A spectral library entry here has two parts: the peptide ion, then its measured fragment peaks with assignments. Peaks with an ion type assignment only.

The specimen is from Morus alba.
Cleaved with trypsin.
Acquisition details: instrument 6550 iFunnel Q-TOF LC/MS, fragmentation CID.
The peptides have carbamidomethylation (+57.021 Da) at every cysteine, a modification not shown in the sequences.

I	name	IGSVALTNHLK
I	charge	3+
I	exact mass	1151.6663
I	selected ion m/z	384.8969
m/z,RA,Ion
86.096,100,immonium L/I
520.295,29,y10++
491.788,8,y9++
796.468,7,y7
378.892,6,parent-H2O+++
511.787,5,y10-NH3++
171.111,5,b2
244.126,5,int. GSV
72.082,5,immonium V
226.115,4,int. GSV-H2O
143.116,4,a2
612.348,4,y5
511.294,3,y4
725.428,3,y6
448.267,3,y8++
How sure: firm

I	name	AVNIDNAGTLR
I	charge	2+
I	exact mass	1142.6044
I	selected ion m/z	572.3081
m/z,RA,Ion
143.115,100,a2
487.257,65,y9++
72.078,61,immonium V
171.110,58,b2
746.385,57,y7
973.512,54,y9
859.463,33,y8
285.154,28,b3
398.238,26,b4
288.208,21,y2
86.095,20,immonium L/I
610.282,17,b6-NH3
370.246,17,a4
631.355,17,y6
88.038,16,immonium D
How sure: firm

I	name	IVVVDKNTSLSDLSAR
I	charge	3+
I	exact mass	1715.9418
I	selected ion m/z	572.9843
m/z,RA,Ion
86.095,100,immonium L/I
752.901,77,y14++
213.159,58,b2
185.164,57,a2
446.267,29,y4
648.329,26,y6
72.080,21,immonium V
703.365,16,y13++
312.227,15,b3
333.186,15,y3
744.384,11,y7-NH3
435.257,9,b8++
87.097,8,immonium L/I 13C
60.044,7,immonium S
851.497,7,b8-H2O
How sure: good

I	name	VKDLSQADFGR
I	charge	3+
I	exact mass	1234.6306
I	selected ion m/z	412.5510
m/z,RA,Ion
565.272,100,y5
86.095,75,immonium L/I
379.204,60,y3
232.138,57,y2
327.183,50,b6-H2O++
494.236,49,y4
72.080,49,immonium V
671.372,26,b6
363.188,22,b7-NH3++
88.038,22,immonium D
543.317,20,b5
101.070,20,immonium Q
84.080,19,immonium K-NH3
120.078,19,immonium F
568.792,19,y10++
406.874,17,parent-NH3+++
How sure: firm